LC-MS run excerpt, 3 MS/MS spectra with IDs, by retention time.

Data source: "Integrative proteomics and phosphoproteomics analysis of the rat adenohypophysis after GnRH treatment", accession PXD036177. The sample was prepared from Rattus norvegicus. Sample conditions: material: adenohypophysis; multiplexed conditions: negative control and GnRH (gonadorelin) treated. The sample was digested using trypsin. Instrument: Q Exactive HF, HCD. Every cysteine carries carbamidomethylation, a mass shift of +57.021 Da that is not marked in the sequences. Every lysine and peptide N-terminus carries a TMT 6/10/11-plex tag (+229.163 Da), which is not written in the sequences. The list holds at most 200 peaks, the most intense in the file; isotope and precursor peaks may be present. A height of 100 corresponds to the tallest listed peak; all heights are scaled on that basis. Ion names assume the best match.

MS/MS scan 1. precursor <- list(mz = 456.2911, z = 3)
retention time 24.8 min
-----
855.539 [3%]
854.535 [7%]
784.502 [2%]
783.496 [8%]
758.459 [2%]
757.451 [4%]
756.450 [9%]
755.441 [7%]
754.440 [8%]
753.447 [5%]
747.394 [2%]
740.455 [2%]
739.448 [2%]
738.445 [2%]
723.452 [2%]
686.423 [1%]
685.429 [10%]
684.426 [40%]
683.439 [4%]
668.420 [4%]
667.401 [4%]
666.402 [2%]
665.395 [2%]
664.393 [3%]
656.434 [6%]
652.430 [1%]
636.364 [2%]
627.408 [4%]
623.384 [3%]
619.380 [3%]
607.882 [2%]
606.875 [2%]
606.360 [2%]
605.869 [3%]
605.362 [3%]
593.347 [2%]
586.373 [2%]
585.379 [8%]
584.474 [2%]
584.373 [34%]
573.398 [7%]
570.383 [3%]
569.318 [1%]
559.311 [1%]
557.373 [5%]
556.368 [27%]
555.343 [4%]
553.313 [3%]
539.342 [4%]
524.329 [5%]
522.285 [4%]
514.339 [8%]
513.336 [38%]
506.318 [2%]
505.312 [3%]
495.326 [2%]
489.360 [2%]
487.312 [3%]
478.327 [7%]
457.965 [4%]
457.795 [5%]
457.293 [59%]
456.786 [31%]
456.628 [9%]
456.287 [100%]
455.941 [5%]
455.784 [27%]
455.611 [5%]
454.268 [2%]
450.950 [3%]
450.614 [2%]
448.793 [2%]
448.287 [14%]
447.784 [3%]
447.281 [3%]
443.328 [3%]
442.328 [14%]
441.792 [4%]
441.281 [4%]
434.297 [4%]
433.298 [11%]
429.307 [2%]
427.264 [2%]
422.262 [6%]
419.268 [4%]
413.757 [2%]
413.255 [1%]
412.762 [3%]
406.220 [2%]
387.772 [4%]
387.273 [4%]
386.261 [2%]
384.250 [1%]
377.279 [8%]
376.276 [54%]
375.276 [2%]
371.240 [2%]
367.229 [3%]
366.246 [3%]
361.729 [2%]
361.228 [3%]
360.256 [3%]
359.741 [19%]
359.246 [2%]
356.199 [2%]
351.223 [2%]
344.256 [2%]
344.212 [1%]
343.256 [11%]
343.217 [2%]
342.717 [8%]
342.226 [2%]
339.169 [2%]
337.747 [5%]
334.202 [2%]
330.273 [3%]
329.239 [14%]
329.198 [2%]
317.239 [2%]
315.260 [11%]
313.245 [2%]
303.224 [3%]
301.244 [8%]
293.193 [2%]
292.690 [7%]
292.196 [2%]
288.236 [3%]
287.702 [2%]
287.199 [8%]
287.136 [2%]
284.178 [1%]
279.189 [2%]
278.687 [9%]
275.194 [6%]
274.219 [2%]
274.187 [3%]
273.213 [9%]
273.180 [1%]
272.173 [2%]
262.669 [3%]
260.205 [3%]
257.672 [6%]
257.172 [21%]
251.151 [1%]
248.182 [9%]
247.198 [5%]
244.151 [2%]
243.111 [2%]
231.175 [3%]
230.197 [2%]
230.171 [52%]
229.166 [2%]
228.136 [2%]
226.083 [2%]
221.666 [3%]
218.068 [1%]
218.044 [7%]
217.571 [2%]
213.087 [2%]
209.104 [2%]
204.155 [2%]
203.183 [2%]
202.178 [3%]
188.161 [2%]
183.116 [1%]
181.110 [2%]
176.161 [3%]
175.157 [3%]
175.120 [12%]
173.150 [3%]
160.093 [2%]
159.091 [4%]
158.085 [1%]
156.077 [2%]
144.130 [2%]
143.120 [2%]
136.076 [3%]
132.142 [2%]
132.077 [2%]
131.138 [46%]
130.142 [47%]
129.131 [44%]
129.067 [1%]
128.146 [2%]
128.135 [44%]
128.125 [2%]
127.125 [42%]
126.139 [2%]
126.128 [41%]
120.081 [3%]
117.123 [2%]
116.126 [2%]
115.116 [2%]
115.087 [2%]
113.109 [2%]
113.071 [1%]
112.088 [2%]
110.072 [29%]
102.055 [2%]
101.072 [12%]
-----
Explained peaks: 376.276 y1, 513.336 y2, 257.172 y2^2, 584.373 y3, 292.690 y3^2, 683.439 y4, 342.226 y4^2, 329.239 b1, 442.328 b2, 556.368 b3, 684.426 b4, 783.496 b5, 854.535 b6, 359.246 y1-17, 495.326 y2-18, 284.178 y3-17^2, 539.342 b3-17, 667.401 b4-17, 301.244 a1, 656.434 a4, 450.614 p-17^3, 181.110 int(AH-28), 209.104 int(AH), 228.136 int(LN), 243.111 int(NQ), 101.072 immonium Q, 110.072 immonium H, 230.171 intact tag, 126.128 reporter ion, 127.125 reporter ion, 128.125 reporter ion, 128.135 reporter ion, 129.131 reporter ion, 130.142 reporter ion, 131.138 reporter ion, 132.142 reporter ion+i, 231.175 intact tag+i, 257.672 y2^2+i, 293.193 y3^2+i, 377.279 y1+i, 443.328 b2+i, 450.950 p-17^3+i, 514.339 y2+i, 557.373 b3+i, 585.379 y3+i, 685.429 b4+i, 784.502 b5+i, 855.539 b6+i
Peptide matches:
- VLNQVAHK [very strong]
Chemical formula: C56[13C]8H109N15[15N]2O15 | Monoisotopic mass: 1365.8498 Da | Error: +1.2 ppm

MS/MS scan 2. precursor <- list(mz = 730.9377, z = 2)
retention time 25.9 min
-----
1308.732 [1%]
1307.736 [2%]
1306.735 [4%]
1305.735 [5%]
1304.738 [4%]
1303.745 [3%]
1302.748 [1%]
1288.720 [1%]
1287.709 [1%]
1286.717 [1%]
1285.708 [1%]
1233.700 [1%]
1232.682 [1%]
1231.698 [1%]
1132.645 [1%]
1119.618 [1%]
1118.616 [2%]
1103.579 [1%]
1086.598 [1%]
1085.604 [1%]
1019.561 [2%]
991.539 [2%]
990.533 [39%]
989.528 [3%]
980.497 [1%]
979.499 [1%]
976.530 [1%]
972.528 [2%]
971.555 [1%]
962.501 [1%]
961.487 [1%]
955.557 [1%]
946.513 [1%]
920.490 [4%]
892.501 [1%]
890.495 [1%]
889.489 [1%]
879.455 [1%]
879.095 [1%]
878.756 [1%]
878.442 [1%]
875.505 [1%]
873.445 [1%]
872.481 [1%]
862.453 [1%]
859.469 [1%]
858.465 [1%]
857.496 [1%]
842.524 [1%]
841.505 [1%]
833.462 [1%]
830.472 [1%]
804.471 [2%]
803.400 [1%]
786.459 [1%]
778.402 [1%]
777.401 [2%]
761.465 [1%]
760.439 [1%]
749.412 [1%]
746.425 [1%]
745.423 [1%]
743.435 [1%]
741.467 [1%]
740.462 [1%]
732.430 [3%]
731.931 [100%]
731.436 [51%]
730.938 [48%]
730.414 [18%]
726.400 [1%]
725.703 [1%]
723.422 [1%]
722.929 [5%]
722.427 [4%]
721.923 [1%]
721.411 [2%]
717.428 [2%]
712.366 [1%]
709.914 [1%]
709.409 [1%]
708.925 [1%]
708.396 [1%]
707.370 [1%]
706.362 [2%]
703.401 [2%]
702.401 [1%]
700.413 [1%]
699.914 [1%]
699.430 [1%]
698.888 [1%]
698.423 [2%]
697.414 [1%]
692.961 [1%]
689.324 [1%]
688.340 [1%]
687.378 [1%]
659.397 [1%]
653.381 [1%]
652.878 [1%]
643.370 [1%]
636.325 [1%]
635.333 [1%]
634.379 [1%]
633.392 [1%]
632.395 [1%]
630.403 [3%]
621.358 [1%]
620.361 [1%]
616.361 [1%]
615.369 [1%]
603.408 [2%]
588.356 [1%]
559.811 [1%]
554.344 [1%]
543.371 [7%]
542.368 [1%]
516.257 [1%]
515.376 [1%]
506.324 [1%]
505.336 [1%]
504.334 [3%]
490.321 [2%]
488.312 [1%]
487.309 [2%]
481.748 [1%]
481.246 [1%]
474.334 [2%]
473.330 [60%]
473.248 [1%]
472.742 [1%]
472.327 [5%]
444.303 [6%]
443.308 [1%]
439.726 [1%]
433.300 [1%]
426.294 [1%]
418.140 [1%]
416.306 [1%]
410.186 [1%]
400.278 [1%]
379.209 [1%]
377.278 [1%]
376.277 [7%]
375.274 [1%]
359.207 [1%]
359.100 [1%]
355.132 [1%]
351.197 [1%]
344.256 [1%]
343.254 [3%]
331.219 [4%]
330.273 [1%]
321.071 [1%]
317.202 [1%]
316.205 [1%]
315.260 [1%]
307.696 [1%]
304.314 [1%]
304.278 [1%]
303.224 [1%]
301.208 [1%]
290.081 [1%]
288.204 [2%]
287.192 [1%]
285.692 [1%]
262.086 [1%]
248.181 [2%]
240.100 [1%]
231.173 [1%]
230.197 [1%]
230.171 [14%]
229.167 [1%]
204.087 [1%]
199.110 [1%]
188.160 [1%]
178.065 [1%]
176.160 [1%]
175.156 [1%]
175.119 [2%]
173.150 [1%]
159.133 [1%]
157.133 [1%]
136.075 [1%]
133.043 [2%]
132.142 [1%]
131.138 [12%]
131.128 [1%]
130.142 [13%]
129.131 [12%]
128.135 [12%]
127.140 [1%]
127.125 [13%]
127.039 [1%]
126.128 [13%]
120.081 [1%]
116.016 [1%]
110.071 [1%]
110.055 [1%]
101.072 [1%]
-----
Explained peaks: 376.277 y1, 490.321 y2, 603.408 y3, 740.462 y4, 841.505 y5, 955.557 y6, 1118.616 y7, 559.811 y7^2, 343.254 b1, 506.324 b2, 620.361 b3, 721.411 b4, 858.465 b5, 971.555 b6, 1085.604 b7, 703.401 b4-18, 315.260 a1, 830.472 a5, 721.923 p-18^2, 722.427 p-17^2, 730.938 p^2, 110.071 immonium H, 136.075 immonium Y, 230.171 intact tag, 126.128 reporter ion, 127.125 reporter ion, 128.135 reporter ion, 129.131 reporter ion, 130.142 reporter ion, 131.138 reporter ion, 132.142 reporter ion+i, 231.173 intact tag+i, 344.256 b1+i, 377.278 y1+i, 621.358 b3+i, 722.929 p-17^2+i, 731.436 p^2+i, 741.467 y4+i, 859.469 b5+i, 1086.598 b7+i, 1119.618 y7+i
Peptide matches:
- LYNTHLNK [strong]
Chemical formula: C61[13C]8H111N15[15N]2O17 | Monoisotopic mass: 1459.8553 Da | Error: +3.8 ppm
Probably co-isolated: FEEAATTCCEQQQK (3+), giving 504.334 y2, 632.395 y3, 706.362 b4, 777.401 b5, 878.442 b6, 979.499 b7

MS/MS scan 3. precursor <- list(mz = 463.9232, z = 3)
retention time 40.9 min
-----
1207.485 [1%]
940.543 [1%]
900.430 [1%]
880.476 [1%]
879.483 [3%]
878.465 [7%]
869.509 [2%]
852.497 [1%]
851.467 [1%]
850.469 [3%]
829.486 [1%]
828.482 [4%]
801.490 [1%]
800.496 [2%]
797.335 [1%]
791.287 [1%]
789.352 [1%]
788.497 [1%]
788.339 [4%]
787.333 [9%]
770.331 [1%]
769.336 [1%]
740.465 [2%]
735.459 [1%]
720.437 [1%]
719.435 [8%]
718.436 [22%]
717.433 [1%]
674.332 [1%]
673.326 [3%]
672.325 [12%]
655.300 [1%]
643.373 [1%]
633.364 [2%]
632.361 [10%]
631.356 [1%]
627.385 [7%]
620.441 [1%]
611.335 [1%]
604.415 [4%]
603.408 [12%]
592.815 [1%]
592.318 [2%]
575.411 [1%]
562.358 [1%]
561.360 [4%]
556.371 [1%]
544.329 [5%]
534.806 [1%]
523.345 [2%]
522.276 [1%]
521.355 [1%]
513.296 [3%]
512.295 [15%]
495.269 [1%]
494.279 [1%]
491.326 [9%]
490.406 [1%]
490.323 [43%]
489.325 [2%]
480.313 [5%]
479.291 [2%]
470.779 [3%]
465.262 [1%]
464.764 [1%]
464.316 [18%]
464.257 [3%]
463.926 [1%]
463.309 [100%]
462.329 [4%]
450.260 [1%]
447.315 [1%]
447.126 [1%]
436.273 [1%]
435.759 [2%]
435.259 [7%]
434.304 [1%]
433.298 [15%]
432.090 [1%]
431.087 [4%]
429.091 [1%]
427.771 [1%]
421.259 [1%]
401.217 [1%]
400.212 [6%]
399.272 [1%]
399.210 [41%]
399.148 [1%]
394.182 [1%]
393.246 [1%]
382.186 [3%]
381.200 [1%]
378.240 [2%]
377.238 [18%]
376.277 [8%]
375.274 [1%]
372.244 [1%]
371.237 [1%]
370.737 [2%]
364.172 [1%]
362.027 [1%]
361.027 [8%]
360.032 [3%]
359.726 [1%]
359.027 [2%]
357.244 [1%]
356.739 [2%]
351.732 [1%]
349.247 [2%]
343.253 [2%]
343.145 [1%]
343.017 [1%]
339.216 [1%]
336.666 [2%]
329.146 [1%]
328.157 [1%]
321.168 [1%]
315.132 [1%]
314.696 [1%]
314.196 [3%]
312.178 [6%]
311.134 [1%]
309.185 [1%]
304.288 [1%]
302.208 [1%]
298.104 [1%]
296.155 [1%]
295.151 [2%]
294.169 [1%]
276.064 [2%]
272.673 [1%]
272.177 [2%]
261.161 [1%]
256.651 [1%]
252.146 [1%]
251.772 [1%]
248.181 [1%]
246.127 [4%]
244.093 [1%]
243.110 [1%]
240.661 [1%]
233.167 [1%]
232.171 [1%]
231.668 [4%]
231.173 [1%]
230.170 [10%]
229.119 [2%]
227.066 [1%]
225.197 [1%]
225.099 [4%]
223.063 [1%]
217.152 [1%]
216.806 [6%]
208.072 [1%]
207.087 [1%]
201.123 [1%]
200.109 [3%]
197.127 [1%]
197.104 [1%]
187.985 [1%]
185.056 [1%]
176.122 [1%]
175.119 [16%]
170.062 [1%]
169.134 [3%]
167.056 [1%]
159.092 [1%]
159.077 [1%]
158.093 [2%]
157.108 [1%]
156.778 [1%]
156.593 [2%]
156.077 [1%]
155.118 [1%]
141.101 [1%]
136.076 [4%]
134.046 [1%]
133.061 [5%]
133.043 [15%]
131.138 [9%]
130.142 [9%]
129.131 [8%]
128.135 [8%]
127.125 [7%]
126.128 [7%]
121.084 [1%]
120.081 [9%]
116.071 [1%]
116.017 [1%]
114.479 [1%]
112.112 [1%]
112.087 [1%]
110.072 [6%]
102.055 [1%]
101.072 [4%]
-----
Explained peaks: 175.119 y1, 312.178 y2, 156.593 y2^2, 399.210 y3, 200.109 y3^2, 512.295 y4, 256.651 y4^2, 672.325 y5, 336.666 y5^2, 394.182 y6^2, 900.430 y7, 377.238 b1, 490.323 b2, 603.408 b3, 718.436 b4, 878.465 b5, 157.108 y1-18, 158.093 y1-17, 294.169 y2-18, 295.151 y2-17, 381.200 y3-18, 382.186 y3-17, 494.279 y4-18, 495.269 y4-17, 655.300 y5-17, 328.157 y5-17^2, 769.336 y6-18, 770.331 y6-17, 349.247 a1, 575.411 a3, 850.469 a5, 463.926 p^3, 197.104 int(SH-28), 201.123 int(IS), 207.087 int(SH-18), 225.099 int(SH), 229.119 int(ID), 276.064 int(DC), 110.072 immonium H, 112.087 immonium R-17, 120.081 immonium F, 133.043 immonium C(cam), 230.170 intact tag, 126.128 reporter ion, 127.125 reporter ion, 128.135 reporter ion, 129.131 reporter ion, 130.142 reporter ion, 131.138 reporter ion, 121.084 immonium F+i, 134.046 immonium C(cam)+i, 176.122 y1+i, 231.173 intact tag+i, 296.155 y2-17+i, 378.240 b1+i, 400.212 y3+i, 401.217 y3+2i, 491.326 b2+i, 513.296 y4+i, 604.415 b3+i, 673.326 y5+i, 674.332 y5+2i, 719.435 b4+i, 720.437 b4+2i, 851.467 a5+i
Peptide matches:
- FIIDCISHR [very strong]
Chemical formula: C59[13C]4H101N16[15N]O16S | Monoisotopic mass: 1388.7437 Da | Error: +2.9 ppm